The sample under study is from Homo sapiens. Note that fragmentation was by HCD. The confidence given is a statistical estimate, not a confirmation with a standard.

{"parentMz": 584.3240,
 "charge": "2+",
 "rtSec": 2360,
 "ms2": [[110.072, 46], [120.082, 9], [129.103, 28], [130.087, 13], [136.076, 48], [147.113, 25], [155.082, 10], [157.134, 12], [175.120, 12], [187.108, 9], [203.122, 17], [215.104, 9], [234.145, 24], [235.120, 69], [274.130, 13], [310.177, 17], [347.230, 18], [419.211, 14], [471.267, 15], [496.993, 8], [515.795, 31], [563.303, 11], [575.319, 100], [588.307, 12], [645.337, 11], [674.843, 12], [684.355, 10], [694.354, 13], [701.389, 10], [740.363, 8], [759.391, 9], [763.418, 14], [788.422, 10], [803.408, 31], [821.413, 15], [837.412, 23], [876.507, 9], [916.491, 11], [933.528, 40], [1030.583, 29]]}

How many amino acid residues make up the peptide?
Its length is 11 residues.

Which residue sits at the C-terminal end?
Lysine (K)

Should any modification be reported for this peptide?
The answer is no.

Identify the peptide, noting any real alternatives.
HPGISITDLSK
Probability correct: 0.99

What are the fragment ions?
575.32 (prec-H2O 2+), 235.12 (b_2), 110.07 (imm(H)), 933.53 (y_9), 803.41 (b_8-H2O), 515.80 (y_10 2+), 1030.58 (y_10), 129.10 (y_1-H2O), 147.11 (y_1), 234.15 (y_2), 347.23 (y_3), 821.41 (b_8), 763.42 (y_7), 274.13 (b_3-H2O), 130.09 (y_1-NH3), 563.30 (y_5), 916.49 (b_9-H2O), 155.08 (internal PG), 876.51 (y_8)

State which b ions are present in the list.
b2 and b8.

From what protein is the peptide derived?
FACT complex subunit SSRP1 (SSRP1, Q08945), residues 569 to 579.